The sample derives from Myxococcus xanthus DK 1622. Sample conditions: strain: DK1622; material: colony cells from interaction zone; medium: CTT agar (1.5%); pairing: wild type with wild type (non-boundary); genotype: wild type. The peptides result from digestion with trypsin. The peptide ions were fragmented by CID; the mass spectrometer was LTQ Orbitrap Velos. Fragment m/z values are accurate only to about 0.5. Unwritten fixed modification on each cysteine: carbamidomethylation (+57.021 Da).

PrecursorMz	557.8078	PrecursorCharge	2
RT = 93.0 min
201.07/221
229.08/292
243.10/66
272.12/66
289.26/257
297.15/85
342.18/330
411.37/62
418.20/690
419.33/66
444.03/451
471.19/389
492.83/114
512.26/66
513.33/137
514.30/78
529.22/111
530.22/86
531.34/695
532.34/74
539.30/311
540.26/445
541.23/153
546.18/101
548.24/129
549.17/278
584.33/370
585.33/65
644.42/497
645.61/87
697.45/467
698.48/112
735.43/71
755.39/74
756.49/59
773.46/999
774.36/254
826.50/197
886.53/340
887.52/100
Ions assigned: 289.26 y2, 418.20 y3, 531.34 y4, 644.42 y5, 773.46 y6, 886.53 y7, 444.03 y7(2+), 229.08 b2, 342.18 b3, 471.19 b4, 584.33 b5, 697.45 b6, 826.50 b7, 272.12 y2-NH3, 513.33 y4-H2O, 755.39 y6-H2O, 201.07 a2, 549.17 parent-H2O(2+), 419.33 y3 13C, 532.34 y4 13C, 585.33 b5 13C, 645.61 y5 13C, 698.48 b6 13C, 774.36 y6 13C, 887.52 y7 13C
Rank 1: DLIELLENR
ID confidence: 99%
Error: -1.7 ppm
Cleavages seen: 6 of 8
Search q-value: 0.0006
Precursor neutral mass: 1113.601 Da
Cleavage: one end was not made by the enzyme
Order taken from the database: D1-L2, N8-R9